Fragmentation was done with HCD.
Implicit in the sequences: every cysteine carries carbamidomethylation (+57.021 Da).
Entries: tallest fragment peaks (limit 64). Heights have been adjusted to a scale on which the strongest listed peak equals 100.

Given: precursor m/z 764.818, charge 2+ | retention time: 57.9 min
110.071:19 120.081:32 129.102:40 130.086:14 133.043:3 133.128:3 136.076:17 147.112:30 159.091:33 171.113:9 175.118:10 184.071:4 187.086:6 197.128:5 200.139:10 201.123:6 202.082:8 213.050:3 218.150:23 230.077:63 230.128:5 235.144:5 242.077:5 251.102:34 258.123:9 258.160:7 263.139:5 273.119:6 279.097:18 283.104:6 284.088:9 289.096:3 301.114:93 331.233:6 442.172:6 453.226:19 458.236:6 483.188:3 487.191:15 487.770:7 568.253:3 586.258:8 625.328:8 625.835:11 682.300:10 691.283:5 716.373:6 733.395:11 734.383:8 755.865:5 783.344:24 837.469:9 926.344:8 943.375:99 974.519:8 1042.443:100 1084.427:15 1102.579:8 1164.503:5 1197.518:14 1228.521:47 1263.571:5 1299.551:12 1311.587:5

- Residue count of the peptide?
  It has 12 residues.

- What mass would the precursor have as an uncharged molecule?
  1527.621 Da, which is the difference m/z − 1.00728 multiplied by 2.

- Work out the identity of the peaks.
  175.118: y1
453.226: y3
568.253: y4
682.300: y5
783.344: y6
943.375: y7
1042.443: y8
1228.521: y9
1299.551: y10
230.077: b2
301.114: b3
487.191: b4
586.258: b5
926.344: y7-17
213.050: b2-17
283.104: b3-18
284.088: b3-17
202.082: a2
273.119: a3
230.128: int(AW-28)
258.123: int(AW)
120.081: Imm-F
133.043: Imm-C(cam)
159.091: Imm-W

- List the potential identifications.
  NDAWVCTNDMFR
Estimated probability: 99%
Other contenders: none

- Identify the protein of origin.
  Nuclear transport factor 2 (NUTF2, P61970), residues 109 to 120.

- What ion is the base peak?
  For m/z 1042.443, the assignment is y8: the last 8 residues (VCTNDMFR), charge 1+.

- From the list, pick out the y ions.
  y1, y3, y4, y5, y6, y7, y8, y9 and y10.